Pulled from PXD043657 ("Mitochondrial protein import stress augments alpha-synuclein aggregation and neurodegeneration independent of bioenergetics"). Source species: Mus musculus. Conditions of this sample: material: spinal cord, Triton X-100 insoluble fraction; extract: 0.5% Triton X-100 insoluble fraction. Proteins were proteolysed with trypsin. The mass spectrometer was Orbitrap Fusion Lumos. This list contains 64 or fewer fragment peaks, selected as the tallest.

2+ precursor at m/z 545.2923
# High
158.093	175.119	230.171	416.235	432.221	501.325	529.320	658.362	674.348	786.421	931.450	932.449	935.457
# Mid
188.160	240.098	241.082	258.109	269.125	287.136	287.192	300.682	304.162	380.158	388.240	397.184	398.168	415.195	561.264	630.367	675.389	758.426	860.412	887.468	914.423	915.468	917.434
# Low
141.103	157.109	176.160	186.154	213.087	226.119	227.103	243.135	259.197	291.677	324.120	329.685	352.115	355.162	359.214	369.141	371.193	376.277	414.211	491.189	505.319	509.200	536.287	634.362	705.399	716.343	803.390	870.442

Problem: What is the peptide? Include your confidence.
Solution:
#1 [TMT6plex]-GEIEQER, 0.99

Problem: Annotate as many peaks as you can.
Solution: {"y1-H2O": 157.109, "y1-NH3": 158.093, "y1": 175.119, "cleaved tag": 230.171, "int EQ-H2O": 240.098, "int EI": 243.135, "int EQ": 258.109, "a1": 259.197, "y2-NH3": 287.136, "b1": 287.192, "y2": 304.162, "int IEQ": 371.193, "a2": 388.240, "y3-H2O": 414.211, "y3-NH3": 415.195, "b2": 416.235, "y3": 432.221, "a3": 501.325, "b3": 529.320, "precursor-H2O^2+": 536.287, "y4": 561.264, "a4": 630.367, "b4": 658.362, "y5": 674.348, "a5": 758.426, "b5": 786.421, "y6": 803.390, "a6": 887.468, "b6": 915.468}

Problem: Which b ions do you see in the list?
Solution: b1, b2, b3, b4, b5 and b6.

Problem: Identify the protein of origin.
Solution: Plasma membrane calcium-transporting ATPase 2 (Atp2b2, Q9R0K7), residues 726 to 732; the same sequence is also encoded elsewhere (other genes: 2).